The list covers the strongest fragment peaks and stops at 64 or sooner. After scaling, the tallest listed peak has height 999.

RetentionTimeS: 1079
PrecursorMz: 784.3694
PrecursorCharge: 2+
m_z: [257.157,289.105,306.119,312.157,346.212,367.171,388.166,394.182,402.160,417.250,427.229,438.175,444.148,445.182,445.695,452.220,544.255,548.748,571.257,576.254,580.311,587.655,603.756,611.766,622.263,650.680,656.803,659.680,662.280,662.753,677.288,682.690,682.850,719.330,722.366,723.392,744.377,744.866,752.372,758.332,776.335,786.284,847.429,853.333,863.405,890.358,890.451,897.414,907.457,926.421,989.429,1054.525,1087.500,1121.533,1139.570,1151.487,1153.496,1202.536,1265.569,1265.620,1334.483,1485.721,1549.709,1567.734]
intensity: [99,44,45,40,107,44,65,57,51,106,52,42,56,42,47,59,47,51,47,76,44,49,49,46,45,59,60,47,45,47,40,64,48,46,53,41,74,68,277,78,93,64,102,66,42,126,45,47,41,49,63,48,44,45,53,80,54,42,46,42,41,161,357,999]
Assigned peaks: 346.212 (y3), 367.171 (b3), 388.166 (b6(2+)), 417.250 (y4), 445.182 (b7(2+)), 576.254 (b9(2+)), 580.311 (y5), 611.766 (b10(2+)), 656.803 (y11-NH3(2+)), 752.372 (precursor-CH4SO(2+)), 890.451 (y8-NH3), 907.457 (y8), 1054.525 (y9), 1151.487 (b9), 1265.620 (y11-CH4SO), 1567.734 (precursor)
Match: HTQM[Oxidation]FNNVYAAQK (firm, 99%)
Monoisotopic mass: 1566.7249 Da; Explained intensity: 41%; Bond coverage: 8 of 12; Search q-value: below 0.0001

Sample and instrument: The proteins had been digested by trypsin. Instrument | timsTOF Pro.